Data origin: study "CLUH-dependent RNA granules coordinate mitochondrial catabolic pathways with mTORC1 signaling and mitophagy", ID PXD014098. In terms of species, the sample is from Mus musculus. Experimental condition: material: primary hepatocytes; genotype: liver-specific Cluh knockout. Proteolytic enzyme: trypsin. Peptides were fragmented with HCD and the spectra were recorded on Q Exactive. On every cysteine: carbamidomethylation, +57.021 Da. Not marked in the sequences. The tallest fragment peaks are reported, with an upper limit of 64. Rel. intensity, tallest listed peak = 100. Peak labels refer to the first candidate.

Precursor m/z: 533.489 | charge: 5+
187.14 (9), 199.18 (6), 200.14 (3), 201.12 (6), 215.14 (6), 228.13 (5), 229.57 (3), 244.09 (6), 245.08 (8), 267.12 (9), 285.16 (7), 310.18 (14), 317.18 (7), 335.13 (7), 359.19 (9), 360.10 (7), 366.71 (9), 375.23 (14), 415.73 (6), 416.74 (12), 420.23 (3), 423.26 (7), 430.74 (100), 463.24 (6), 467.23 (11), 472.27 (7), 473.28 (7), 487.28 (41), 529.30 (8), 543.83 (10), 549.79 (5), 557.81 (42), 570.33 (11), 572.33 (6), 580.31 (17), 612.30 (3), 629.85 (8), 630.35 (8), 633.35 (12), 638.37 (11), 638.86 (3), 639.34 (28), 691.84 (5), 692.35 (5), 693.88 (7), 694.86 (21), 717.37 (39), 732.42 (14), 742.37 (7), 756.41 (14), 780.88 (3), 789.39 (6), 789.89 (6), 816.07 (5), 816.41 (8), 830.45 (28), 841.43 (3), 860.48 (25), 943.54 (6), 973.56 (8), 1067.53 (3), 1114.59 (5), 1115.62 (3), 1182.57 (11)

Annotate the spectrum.
b7(2+) = 430.74 | y9(2+) = 557.81 | b8(2+) = 487.28 | y5 = 717.37 | y6 = 830.45 | y10(2+) = 639.34 | b7 = 860.48 | y11-NH3(2+) = 694.86 | y4 = 580.31 | b6 = 732.42 | b5 = 633.35 | y3 = 467.23 | b9(2+) = 543.83 | b6(2+) = 366.71 | y5(2+) = 359.19 | b8 = 973.56 | b11(2+) M+1 = 630.35 | b11(2+) = 629.85 | y8(2+) = 529.30 | b12(2+) = 693.88 | internal-YGN = 335.13 | y7(2+) = 472.27 | b5(2+) = 317.18 | internal-GNI = 285.16 | internal-DQ = 244.09 | y13(2+) M+1 = 789.89 | y7 = 943.54 | y13(2+) = 789.39 | y6(2+) = 415.73 | b10(2+) = 572.33 | internal-VQ = 228.13 | y9 = 1114.59 | y13-NH3(2+) = 780.88 | internal-VQ-CO = 200.14

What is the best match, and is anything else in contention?
PRHIEVQILGDQYGNILHLYER
Posterior probability: 99%

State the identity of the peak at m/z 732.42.
m/z 732.42 is identified as b6, representing the first 6 residues (PRHIEV), charge 1+.

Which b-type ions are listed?
b5, b6, b7, b8, b9, b10, b11 and b12.

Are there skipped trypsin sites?
The count is 1, after R2.